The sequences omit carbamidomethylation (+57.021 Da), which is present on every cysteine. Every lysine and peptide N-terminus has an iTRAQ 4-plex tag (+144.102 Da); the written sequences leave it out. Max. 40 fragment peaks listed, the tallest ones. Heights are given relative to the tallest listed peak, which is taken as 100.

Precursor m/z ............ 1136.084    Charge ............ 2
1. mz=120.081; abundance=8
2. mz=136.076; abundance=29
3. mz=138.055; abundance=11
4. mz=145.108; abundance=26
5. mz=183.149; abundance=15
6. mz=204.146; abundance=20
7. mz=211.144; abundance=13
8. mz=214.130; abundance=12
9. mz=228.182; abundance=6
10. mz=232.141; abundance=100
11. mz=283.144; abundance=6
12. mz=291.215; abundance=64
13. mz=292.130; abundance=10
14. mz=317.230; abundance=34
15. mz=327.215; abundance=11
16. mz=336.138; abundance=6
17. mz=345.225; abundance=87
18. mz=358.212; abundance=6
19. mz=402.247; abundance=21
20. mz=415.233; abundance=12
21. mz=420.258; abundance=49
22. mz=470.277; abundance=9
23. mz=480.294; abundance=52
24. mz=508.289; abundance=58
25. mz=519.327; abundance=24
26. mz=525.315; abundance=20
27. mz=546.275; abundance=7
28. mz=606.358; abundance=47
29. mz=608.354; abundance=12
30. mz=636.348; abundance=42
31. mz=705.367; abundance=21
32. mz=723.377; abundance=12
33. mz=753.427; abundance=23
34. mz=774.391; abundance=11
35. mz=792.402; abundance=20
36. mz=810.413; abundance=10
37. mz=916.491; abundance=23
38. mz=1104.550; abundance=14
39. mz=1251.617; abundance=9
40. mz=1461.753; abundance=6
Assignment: SIYQSSPLFGMYFSVEK, 99%
Mods: only the fixed ones; Matched intensity: 92%; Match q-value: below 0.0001; Protein: Mitochondrial amidoxime reducing component 2 (Mtarc2, Q922Q1); Position in protein: 307-323; Observed mass: 2270.153 Da; Residues the ladder does not order: P7-L8, G10-M11
Assigned peaks:
1. mz=120.081; abundance=8; annotation=immonium F
2. mz=136.076; abundance=29; annotation=immonium Y
3. mz=138.055; abundance=11; annotation=?
4. mz=145.108; abundance=26; annotation=tag ion
5. mz=183.149; abundance=15; annotation=int(PL-CO)
6. mz=204.146; abundance=20; annotation=a1
7. mz=211.144; abundance=13; annotation=int(PL)
8. mz=214.130; abundance=12; annotation=?
9. mz=228.182; abundance=6; annotation=?
10. mz=232.141; abundance=100; annotation=b1
11. mz=283.144; abundance=6; annotation=?
12. mz=291.215; abundance=64; annotation=y1
13. mz=292.130; abundance=10; annotation=int(YQ)
14. mz=317.230; abundance=34; annotation=a2
15. mz=327.215; abundance=11; annotation=b2-H2O
16. mz=336.138; abundance=6; annotation=int(FGM)
17. mz=345.225; abundance=87; annotation=b2
18. mz=358.212; abundance=6; annotation=int(PLF)
19. mz=402.247; abundance=21; annotation=y2-H2O
20. mz=415.233; abundance=12; annotation=int(PLFG)
21. mz=420.258; abundance=49; annotation=y2
22. mz=470.277; abundance=9; annotation=?
23. mz=480.294; abundance=52; annotation=a3
24. mz=508.289; abundance=58; annotation=b3
25. mz=519.327; abundance=24; annotation=y3
26. mz=525.315; abundance=20; annotation=?
27. mz=546.275; abundance=7; annotation=int(PLFGM)
28. mz=606.358; abundance=47; annotation=y4
29. mz=608.354; abundance=12; annotation=a4
30. mz=636.348; abundance=42; annotation=b4
31. mz=705.367; abundance=21; annotation=b5-H2O
32. mz=723.377; abundance=12; annotation=b5
33. mz=753.427; abundance=23; annotation=y5
34. mz=774.391; abundance=11; annotation=?
35. mz=792.402; abundance=20; annotation=b6-H2O
36. mz=810.413; abundance=10; annotation=b6
37. mz=916.491; abundance=23; annotation=y6
38. mz=1104.550; abundance=14; annotation=y8
39. mz=1251.617; abundance=9; annotation=y9
40. mz=1461.753; abundance=6; annotation=y11

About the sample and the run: This sample is of Mus musculus origin. Experimental condition: material: sperm; itraq mix: Cmtm4 knockout and wild type. Digestion enzyme: trypsin. The mass spectrometer was Q Exactive.